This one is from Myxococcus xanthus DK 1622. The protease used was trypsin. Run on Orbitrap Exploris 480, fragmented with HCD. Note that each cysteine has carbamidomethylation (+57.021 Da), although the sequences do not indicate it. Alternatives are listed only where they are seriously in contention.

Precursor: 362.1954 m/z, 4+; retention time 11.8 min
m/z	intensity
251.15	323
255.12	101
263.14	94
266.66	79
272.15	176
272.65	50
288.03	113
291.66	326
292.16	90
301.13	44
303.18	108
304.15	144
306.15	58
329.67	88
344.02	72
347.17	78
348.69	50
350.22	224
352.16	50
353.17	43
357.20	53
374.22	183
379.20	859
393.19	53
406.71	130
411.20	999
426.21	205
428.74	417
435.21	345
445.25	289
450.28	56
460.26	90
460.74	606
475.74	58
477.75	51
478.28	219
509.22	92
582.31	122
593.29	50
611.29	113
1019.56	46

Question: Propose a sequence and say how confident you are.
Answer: LHVQVGTEHAAAGR
Confidence: very strong, 99%

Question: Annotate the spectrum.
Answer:
ion	m/z
b2	251.15
y6^2	291.66
y3	303.18
y7-H2O^2	347.17
b3	350.22
y4	374.22
y8^2	406.71
y9-H2O^2	426.21
y9^2	435.21
y5	445.25
a4	450.28
y10-H2O^2	475.74
b4	478.28
y6	582.31

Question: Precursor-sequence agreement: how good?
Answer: Theoretical m/z 362.1957; mass error -0.7 ppm.

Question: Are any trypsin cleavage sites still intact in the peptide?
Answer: Zero missed sites.

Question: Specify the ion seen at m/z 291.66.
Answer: At m/z 291.66: y6^2, corresponding to the last 6 residues (HAAAGR), charge 2+.